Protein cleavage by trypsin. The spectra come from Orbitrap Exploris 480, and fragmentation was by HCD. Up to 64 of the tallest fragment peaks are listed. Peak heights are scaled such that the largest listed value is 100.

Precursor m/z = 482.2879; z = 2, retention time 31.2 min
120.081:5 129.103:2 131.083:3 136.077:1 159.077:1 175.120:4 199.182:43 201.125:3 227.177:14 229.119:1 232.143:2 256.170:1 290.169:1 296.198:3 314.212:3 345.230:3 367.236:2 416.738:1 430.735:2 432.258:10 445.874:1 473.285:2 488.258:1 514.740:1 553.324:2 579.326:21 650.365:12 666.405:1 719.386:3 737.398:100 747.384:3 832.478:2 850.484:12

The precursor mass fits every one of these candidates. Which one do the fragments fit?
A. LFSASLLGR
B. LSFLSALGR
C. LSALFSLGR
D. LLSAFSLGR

Option D, LLSAFSLGR. Matched b and y ions stand at 4 for A, 5 for B, 8 for C and 11 for D.

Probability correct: 99%
Assignments:
120.081: imm(F)
131.083: int(SA-CO)
159.077: int(SA)
175.120: y(1)
199.182: a(2)
201.125: int(LS)
227.177: b(2)
232.143: y(2)
290.169: y(5) 2+
296.198: b(3)-H2O
314.212: b(3)
345.230: y(3)
367.236: b(4)-H2O
416.738: y(8)-H2O 2+
432.258: y(4)
473.285: prec-H2O 2+
579.326: y(5)
650.365: y(6)
719.386: y(7)-H2O
737.398: y(7)
832.478: y(8)-H2O
850.484: y(8)